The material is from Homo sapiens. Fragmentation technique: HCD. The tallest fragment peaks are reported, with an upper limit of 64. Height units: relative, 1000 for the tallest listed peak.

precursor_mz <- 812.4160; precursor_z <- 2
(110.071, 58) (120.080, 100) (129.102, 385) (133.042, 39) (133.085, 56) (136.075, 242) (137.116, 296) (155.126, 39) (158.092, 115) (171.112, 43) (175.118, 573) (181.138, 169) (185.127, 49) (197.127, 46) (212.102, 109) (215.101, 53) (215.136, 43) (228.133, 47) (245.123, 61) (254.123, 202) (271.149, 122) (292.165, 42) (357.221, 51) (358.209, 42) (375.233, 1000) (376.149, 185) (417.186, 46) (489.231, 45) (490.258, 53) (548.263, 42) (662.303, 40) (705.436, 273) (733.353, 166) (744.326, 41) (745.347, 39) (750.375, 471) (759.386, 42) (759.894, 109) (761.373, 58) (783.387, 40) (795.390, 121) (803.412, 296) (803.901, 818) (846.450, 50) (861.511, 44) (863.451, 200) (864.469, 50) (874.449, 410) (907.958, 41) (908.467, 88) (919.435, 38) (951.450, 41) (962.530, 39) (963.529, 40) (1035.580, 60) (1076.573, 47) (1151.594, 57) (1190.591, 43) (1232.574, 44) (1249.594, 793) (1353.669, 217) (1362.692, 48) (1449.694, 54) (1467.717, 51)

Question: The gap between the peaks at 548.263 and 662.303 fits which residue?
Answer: Spacing 114.040 -> asparagine (N), residue mass 114.043.

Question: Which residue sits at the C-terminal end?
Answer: R = arginine.

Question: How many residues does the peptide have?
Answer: Peptide length = 13 residues.

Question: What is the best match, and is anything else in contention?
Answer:
#1 NRYNNVLPYDISR	confident, 99%

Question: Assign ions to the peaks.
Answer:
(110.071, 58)[unknown] (120.080, 100)[unknown] (129.102, 385)[unknown] (133.042, 39)[unknown] (133.085, 56)[unknown] (136.075, 242)[Imm-Y] (137.116, 296)[unknown] (155.126, 39)[unknown] (158.092, 115)[y1-NH3] (171.112, 43)[unknown] (175.118, 573)[y1] (181.138, 169)[unknown] (185.127, 49)[unknown] (197.127, 46)[unknown] (212.102, 109)[unknown] (215.101, 53)[unknown] (215.136, 43)[unknown] (228.133, 47)[unknown] (245.123, 61)[y2-NH3] (254.123, 202)[b2-NH3] (271.149, 122)[b2] (292.165, 42)[unknown] (357.221, 51)[y3-H2O] (358.209, 42)[y3-NH3] (375.233, 1000)[y3] (376.149, 185)[internal PYD] (417.186, 46)[b3-NH3] (489.231, 45)[internal LPYD] (490.258, 53)[y4] (548.263, 42)[b4] (662.303, 40)[b5] (705.436, 273)[unknown] (733.353, 166)[y6-NH3] (744.326, 41)[unknown] (745.347, 39)[unknown] (750.375, 471)[y6] (759.386, 42)[unknown] (759.894, 109)[unknown] (761.373, 58)[b6] (783.387, 40)[unknown] (795.390, 121)[unknown] (803.412, 296)[precursor-H2O^2] (803.901, 818)[precursor-NH3^2] (846.450, 50)[y7-NH3] (861.511, 44)[unknown] (863.451, 200)[y7] (864.469, 50)[unknown] (874.449, 410)[b7] (907.958, 41)[unknown] (908.467, 88)[unknown] (919.435, 38)[unknown] (951.450, 41)[unknown] (962.530, 39)[y8] (963.529, 40)[y8 13C] (1035.580, 60)[unknown] (1076.573, 47)[y9] (1151.594, 57)[unknown] (1190.591, 43)[unknown] (1232.574, 44)[b10-NH3] (1249.594, 793)[b10] (1353.669, 217)[y11] (1362.692, 48)[b11] (1449.694, 54)[b12] (1467.717, 51)[unknown]

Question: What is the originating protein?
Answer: Receptor-type tyrosine-protein phosphatase eta (PTPRJ, Q12913), residues 1069 to 1081.

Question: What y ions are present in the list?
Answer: y1, y3, y4, y6, y7, y8, y9 and y11.